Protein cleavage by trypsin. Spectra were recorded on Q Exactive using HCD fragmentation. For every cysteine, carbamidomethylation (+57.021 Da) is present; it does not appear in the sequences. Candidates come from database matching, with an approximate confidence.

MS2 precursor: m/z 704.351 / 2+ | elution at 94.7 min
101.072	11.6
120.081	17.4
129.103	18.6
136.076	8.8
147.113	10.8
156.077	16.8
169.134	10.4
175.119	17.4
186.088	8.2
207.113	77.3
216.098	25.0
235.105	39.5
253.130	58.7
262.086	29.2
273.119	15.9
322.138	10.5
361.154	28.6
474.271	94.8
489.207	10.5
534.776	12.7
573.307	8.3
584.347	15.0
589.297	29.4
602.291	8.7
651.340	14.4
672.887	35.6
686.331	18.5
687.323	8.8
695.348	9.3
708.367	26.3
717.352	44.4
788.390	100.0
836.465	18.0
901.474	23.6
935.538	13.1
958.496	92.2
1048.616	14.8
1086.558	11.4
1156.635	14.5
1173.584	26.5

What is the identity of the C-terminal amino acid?
It is arginine (R).

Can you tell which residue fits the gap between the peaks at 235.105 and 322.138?
The gap equals 87.033 and corresponds to serine (S), which has a residue mass of 87.032.

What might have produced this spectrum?
SFSQGLAQDPTTR, probability 99%

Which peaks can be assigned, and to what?
y1 175.119
y4 474.271
y5 589.297
y6 717.352
y7 788.390
y8 901.474
y9 958.496
y10 1086.558
y11 1173.584
b2 235.105
b3 322.138
y10-H2O(2+) 534.776
b5-H2O 489.207
b6-H2O 602.291
a2 207.113
prec-H2O(2+) 695.348
internal QG 186.088
internal SQ 216.098
internal SQG 273.119
immonium Q 101.072
immonium F 120.081

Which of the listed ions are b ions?
b2 and b3.

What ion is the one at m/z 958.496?
The ion y9 accounts for m/z 958.496: the last 9 residues (GLAQDPTTR), charge 1+.